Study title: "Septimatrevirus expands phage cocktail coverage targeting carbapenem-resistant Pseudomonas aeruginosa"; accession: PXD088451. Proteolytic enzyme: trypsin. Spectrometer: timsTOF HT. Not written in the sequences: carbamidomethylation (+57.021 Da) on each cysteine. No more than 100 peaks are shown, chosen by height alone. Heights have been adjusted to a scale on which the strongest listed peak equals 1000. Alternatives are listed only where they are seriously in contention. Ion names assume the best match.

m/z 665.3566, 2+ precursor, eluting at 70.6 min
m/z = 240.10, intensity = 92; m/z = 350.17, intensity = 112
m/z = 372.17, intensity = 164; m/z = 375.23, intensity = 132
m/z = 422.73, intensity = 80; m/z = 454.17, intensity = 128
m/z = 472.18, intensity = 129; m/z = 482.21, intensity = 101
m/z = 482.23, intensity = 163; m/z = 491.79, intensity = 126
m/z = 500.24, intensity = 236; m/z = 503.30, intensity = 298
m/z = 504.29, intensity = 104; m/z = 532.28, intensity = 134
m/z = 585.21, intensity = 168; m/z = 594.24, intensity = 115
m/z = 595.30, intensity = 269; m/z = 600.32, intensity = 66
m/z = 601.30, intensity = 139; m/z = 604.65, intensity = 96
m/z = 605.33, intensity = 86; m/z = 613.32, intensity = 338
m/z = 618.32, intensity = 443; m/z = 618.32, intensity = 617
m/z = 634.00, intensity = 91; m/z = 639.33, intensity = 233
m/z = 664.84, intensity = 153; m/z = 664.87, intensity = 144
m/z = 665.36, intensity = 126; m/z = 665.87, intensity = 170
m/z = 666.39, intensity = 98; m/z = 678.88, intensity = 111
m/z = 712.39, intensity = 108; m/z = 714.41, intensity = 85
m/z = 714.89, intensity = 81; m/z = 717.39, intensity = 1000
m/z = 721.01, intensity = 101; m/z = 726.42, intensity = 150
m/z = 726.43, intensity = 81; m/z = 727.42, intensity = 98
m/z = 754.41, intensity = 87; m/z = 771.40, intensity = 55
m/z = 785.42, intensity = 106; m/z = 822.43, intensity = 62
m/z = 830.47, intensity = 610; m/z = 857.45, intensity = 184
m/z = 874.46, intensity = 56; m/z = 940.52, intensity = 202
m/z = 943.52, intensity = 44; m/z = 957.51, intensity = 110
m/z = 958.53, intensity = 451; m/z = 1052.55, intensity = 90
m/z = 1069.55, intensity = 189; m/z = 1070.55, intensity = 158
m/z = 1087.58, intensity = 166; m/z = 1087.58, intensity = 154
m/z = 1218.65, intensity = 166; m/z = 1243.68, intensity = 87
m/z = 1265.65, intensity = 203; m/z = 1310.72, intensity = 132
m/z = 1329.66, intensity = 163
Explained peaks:
372.17  b3
375.23  y3
482.23  b4-H2O
500.24  b4
503.30  y4
595.30  b5-H2O
600.32  y5-H2O
601.30  y5-NH3
613.32  b5
618.32  y5
712.39  b6
717.39  y6
830.47  y7
940.52  y8-H2O
958.53  y8
1069.55  y9-H2O
1070.55  y9-H2O+i
1087.58  y9
Match: ELEQLVDQLSR, very strong, 99%
Molecular formula: C56H96N16O21
Matched intensity: 50%
Bonds covered: 7 of 10
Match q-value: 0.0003